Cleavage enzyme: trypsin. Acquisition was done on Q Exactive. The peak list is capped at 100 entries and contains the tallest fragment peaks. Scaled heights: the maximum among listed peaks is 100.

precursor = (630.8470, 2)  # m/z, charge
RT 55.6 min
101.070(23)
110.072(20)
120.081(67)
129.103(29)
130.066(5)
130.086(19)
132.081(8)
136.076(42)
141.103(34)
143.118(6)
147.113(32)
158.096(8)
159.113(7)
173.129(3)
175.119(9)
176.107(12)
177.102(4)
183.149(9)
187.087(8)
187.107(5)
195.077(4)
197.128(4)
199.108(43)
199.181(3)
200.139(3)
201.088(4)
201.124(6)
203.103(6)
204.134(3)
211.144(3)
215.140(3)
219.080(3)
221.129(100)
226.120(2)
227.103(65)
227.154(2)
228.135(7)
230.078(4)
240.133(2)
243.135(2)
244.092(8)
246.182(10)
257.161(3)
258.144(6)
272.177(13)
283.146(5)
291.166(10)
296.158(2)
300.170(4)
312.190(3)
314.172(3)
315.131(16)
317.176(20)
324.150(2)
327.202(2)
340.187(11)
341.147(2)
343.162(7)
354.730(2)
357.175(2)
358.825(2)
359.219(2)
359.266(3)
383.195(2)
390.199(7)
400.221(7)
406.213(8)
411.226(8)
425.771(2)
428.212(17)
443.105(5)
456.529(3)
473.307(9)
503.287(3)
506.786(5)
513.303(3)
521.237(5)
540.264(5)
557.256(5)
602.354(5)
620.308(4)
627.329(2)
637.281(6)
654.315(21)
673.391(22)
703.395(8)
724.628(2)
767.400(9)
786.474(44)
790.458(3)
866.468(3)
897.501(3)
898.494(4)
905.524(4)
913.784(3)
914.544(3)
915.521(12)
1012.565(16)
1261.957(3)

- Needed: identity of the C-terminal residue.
  Lysine (K)

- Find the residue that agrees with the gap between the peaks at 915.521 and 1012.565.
  The separation is 97.044, consistent with proline (P) at residue mass 97.053.

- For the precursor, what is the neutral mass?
  M = (m/z − 1.00728) × 2 = 1259.679 Da.

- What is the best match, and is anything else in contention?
  TFPEIAENIVK
How sure: near certain

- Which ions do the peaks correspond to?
  imm(F) = 120.081, y1-H2O+ = 129.103, y1-NH3+ = 130.086, y1+ = 147.113, a2+ = 221.129, y2+ = 246.182, internal EIA = 314.172, internal AEN = 315.131, internal NIV = 327.202, internal PEI = 340.187, internal ENI = 357.175, y3+ = 359.266, internal PEIA = 411.226, internal IAEN = 428.212, y4+ = 473.307, y9++ = 506.786, internal PEIAE = 540.264, y5+ = 602.354, internal PEIAEN = 654.315, y6+ = 673.391, y7+ = 786.474, y8-H2O+ = 897.501, y8-NH3+ = 898.494, y8+ = 915.521, y9+ = 1012.565